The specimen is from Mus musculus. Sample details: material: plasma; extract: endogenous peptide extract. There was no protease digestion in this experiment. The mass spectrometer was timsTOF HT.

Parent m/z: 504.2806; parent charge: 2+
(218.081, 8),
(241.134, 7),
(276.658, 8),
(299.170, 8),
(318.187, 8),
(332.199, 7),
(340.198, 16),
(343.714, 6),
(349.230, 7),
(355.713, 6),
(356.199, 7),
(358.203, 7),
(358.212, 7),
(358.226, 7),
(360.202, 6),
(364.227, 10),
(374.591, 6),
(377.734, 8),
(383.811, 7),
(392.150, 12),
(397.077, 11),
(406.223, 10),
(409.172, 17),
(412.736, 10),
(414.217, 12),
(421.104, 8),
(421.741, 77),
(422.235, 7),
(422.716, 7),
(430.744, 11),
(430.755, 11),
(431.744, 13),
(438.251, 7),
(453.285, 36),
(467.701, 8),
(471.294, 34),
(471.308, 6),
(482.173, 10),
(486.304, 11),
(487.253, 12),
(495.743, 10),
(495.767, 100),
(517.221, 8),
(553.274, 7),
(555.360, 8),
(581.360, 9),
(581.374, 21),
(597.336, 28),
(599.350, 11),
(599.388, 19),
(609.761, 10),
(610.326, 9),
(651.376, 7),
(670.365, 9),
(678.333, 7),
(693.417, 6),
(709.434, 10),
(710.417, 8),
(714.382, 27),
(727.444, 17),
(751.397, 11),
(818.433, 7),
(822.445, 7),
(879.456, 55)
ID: KGATKLQDF [secure, 99%]
Mods: none; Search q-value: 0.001; Protein match: Condensin-2 complex subunit H2 (Ncaph2, Q8BSP2); Position in protein: 346-354; Species: Mus musculus; Precursor neutral mass: 1006.547 Da
Peaks accounted for:
340.198,b4-18
355.713,b7-17^2
358.212,b4
364.227,b7^2
392.150,y3-17
409.172,y3
412.736,b8-18^2
421.741,b8^2
471.294,internal-TKLQ
486.304,b5
495.767,parent-17^2
581.374,b6-18
599.388,b6
709.434,b7-18
710.417,b7-17
727.444,b7
751.397,y6
822.445,y7
879.456,y8